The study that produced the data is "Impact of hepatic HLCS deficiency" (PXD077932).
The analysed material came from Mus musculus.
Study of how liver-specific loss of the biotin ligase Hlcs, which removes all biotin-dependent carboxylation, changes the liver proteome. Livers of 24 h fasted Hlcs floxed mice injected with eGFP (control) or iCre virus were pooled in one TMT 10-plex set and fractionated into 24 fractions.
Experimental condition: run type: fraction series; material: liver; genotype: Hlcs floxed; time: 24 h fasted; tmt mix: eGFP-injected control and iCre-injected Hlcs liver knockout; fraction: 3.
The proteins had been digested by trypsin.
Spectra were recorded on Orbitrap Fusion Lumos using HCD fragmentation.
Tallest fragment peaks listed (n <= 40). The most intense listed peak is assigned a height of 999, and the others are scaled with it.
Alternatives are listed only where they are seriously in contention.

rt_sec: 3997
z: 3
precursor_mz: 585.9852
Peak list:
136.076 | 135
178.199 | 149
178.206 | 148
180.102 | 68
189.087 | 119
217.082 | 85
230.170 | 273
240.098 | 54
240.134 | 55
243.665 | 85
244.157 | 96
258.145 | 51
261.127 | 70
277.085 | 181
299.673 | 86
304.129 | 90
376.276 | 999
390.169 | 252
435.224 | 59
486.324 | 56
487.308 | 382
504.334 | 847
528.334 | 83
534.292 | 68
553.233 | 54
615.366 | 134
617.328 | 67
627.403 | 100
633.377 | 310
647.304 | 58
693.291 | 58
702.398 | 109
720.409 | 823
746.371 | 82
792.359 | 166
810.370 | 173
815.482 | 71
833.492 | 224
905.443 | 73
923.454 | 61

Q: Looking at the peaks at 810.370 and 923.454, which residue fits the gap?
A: Peak-to-peak difference 113.084; matches leucine or isoleucine (L/I), residue mass 113.084.

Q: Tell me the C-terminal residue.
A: K (lysine).

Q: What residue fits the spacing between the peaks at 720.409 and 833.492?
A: Delta = 113.083; match: leucine or isoleucine (L/I) (residue mass 113.084).

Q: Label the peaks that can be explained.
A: 376.276 [y(1)], 504.334 [y(2)], 633.377 [y(3)], 720.409 [y(4)], 833.492 [y(5)], 258.145 [b(3)], 534.292 [b(5)], 810.370 [b(7)], 923.454 [b(8)], 486.324 [y(2)-18], 487.308 [y(2)-17], 244.157 [y(2)-17^2], 615.366 [y(3)-18], 702.398 [y(4)-18], 815.482 [y(5)-18], 240.134 [b(3)-18], 617.328 [b(6)-64], 746.371 [b(7)-64], 792.359 [b(7)-18], 905.443 [b(8)-18], 189.087 [int SE-28], 217.082 [int SE], 261.127 [int LM[+15.9949]], 277.085 [int M[+15.9949]E], 390.169 [int LM[+15.9949]E], 435.224 [int GTYL], 553.233 [int YLM[+15.9949]E], 136.076 [Imm-Y], 230.170 [cleaved tag]

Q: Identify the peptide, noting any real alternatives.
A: VGTYLM[+15.9949]ELLSEQK[+229.1629]
Chance of being right: 99%
Not ruled out: none in contention

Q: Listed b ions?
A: b3, b5, b7 and b8.

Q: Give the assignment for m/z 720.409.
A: m/z 720.409 represents y(4), namely the last 4 residues (SEQK), charge 1+.

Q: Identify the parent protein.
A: Ethanolamine-phosphate phospho-lyase (Etnppl, Q8BWU8), residues 339 to 351.